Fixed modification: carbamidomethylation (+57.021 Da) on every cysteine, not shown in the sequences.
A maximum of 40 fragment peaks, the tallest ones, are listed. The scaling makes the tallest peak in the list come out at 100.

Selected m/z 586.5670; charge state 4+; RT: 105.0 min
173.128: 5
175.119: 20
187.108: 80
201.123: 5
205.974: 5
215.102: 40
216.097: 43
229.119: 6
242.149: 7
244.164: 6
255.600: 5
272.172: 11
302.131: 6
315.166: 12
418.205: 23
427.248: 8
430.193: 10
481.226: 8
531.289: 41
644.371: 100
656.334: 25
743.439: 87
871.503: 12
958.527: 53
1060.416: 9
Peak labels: {"y(1) +R": 175.119, "y(4) +LDQ": 531.289, "y(5) +L": 644.371, "y(6) +V": 743.439, "b(4)": 418.205, "internal-SL-28": 173.128, "internal-SL": 201.123, "internal-LD": 229.119, "internal-LAG": 242.149}
Candidate sequences: {"QAFASLLAGERGEQAAVLLDQR": "60%"}

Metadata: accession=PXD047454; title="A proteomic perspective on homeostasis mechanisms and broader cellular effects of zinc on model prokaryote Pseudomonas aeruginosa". Species sampled: Pseudomonas aeruginosa PAO1. Experimental condition: material: cells; medium: M9 minimal medium; time: 16 h (mid-log phase). Protein digestion was performed with trypsin. MS used: Q Exactive.